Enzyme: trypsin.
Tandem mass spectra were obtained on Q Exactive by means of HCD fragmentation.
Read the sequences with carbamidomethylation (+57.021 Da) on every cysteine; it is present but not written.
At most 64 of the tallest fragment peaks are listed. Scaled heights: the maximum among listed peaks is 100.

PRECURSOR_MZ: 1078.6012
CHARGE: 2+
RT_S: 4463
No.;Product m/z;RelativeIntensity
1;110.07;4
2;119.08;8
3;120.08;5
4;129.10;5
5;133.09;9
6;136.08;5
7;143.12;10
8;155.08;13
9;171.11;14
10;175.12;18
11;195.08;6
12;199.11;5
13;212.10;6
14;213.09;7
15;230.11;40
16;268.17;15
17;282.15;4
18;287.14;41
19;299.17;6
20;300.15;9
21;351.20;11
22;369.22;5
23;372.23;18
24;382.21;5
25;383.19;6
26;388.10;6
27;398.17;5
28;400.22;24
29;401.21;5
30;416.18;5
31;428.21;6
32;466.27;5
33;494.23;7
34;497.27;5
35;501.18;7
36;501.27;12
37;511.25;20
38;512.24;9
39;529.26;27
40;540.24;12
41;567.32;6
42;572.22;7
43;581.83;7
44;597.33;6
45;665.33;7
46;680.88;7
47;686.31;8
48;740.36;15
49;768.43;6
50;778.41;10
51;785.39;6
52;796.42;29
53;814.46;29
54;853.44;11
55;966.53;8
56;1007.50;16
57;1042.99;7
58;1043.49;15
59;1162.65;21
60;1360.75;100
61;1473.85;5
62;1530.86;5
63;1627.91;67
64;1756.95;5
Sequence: TQGLEPGLPTPVIITVYSDR
How sure: leaning
Alternative assignments: TQGIEPGLPTPVIITVYSDR (doubtful)
The I/L forms fit the peaks equally well.
Peaks accounted for under the best match:
136.08: Imm-Y
143.12: internal GL-CO
155.08: internal PG
171.11: internal GL
175.12: y1
199.11: internal PT
212.10: b2-H2O
213.09: b2-NH3
230.11: b2
268.17: internal PGL
282.15: internal GLE-H2O
287.14: b3
299.17: internal QGL
300.15: internal GLE
369.22: internal GLPT
372.23: a4
382.21: b4-H2O
383.19: b4-NH3
400.22: b4
428.21: internal QGLE
466.27: internal PGLPT
501.27: a5
511.25: b5-H2O
529.26: b5
540.24: y4
581.83: y10²⁺
665.33: b7-H2O
680.88: y12²⁺
740.36: y6
768.43: a8
778.41: b8-H2O
796.42: b8
814.46: y15²⁺
853.44: y7
966.53: y8
1162.65: y10
1360.75: y12
1530.86: y14
1627.91: y15
1756.95: y16